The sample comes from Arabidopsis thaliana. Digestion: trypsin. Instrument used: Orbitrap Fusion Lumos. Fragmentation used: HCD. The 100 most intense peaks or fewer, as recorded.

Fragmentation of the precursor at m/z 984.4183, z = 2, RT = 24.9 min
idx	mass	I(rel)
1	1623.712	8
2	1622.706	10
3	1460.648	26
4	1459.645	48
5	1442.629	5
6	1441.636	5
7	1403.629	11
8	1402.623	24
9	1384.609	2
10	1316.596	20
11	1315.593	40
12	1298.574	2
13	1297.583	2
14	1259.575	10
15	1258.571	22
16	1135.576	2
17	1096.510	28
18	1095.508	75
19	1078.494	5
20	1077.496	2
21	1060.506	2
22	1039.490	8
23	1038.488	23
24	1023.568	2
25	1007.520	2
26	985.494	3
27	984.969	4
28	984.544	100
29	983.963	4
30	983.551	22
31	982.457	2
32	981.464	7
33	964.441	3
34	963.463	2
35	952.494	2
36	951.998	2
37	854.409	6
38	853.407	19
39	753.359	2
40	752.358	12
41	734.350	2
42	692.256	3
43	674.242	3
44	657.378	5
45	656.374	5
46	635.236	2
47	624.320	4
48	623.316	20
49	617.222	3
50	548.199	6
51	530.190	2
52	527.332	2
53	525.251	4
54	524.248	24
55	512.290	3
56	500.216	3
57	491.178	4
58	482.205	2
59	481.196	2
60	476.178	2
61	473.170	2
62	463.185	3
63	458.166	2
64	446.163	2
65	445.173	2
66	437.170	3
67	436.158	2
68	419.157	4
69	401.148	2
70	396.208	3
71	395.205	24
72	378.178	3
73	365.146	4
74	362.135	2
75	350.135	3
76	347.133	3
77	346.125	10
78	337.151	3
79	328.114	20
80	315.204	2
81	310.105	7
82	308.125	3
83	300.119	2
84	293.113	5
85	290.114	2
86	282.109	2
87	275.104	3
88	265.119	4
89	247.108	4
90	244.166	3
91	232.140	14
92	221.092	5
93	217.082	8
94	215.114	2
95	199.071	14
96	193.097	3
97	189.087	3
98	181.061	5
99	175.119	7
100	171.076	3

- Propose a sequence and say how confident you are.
  ESEYGSGYGGQTEVEYGR
Match confidence: secure, 99%

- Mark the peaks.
  y_1 at 175.12 | a_2 at 189.09 | internal YG-CO at 193.10 | b_2-H2O at 199.07 | y_2-NH3 at 215.11 | b_2 at 217.08 | internal YG at 221.09 | y_2 at 232.14 | internal EY-CO at 265.12 | internal EY-H2O at 275.10 | internal YGS-H2O at 290.11 | internal EY at 293.11 | internal YGS at 308.13 | b_3-H2O at 328.11 | b_3 at 346.13 | internal EYG at 350.14 | internal YGSG at 365.15 | y_3-NH3 at 378.18 | y_3 at 395.21 | y_3 13C at 396.21 | internal SEYG at 437.17 | b_4-H2O at 491.18 | y_4 at 524.25 | y_4 13C at 525.25 | b_5-H2O at 548.20 | y_5 at 623.32 | y_5 13C at 624.32 | b_6-H2O at 635.24 | b_7-H2O at 692.26 | y_6-H2O at 734.35 | y_6 at 752.36 | y_6 13C at 753.36 | y_7 at 853.41 | y_7 13C at 854.41 | y_8-H2O at 963.46 | y_8-NH3 at 964.44 | y_8 at 981.46 | y_9 at 1038.49 | y_9 13C at 1039.49 | y_10-H2O at 1077.50 | y_10 at 1095.51 | y_10 13C at 1096.51 | y_11 at 1258.57 | y_11 13C at 1259.58 | y_12-H2O at 1297.58 | y_12-NH3 at 1298.57 | y_12 at 1315.59 | y_12 13C at 1316.60 | y_13-H2O at 1384.61 | y_13 at 1402.62 | y_13 13C at 1403.63 | y_14-H2O at 1441.64 | y_14-H2O 13C at 1442.63 | y_14 at 1459.65 | y_14 13C at 1460.65 | y_15 at 1622.71 | y_15 13C at 1623.71

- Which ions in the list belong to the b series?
  b2 and b3.